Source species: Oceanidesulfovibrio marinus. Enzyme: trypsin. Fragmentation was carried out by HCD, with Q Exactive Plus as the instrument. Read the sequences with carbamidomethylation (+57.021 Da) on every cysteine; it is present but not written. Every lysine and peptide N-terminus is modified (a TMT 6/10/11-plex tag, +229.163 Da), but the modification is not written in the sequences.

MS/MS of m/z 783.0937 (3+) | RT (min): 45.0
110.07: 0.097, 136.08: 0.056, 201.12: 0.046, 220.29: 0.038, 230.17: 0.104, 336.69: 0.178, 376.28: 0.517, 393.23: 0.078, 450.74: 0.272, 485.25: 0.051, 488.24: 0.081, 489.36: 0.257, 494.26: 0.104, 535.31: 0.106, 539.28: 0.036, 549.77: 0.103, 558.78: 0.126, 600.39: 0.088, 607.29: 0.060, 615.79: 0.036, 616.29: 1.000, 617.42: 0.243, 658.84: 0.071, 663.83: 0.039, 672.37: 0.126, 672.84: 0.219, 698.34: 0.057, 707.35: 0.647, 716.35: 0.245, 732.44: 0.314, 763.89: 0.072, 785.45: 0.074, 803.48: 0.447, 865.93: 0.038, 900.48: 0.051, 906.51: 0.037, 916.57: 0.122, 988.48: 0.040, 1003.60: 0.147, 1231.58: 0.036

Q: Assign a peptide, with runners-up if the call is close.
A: GTFHLDSEDLSIADQIK
Confidence in the match: 99%

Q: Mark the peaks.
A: b9²⁺ at 616.29, b11-H2O²⁺ at 707.35, y1 at 376.28, y5 at 803.48, y4 at 732.44, b6²⁺ at 450.74, y2 at 489.36, b11²⁺ at 716.35, y3 at 617.42, b10²⁺ at 672.84, b4²⁺ at 336.69, y7 at 1003.60, b8²⁺ at 558.78, b4 at 672.37, y6 at 916.57, b3 at 535.31, b7²⁺ at 494.26, intact tag at 230.17, b8-H2O²⁺ at 549.77, imm H at 110.07, y3-NH3 at 600.39, b5²⁺ at 393.23, b5 at 785.45, b12-H2O²⁺ at 763.89, b9-H2O²⁺ at 607.29, b7-H2O²⁺ at 485.25, b6 at 900.48, int LS at 201.12, b10-H2O²⁺ at 663.83, b14²⁺ at 865.93, b9 at 1231.58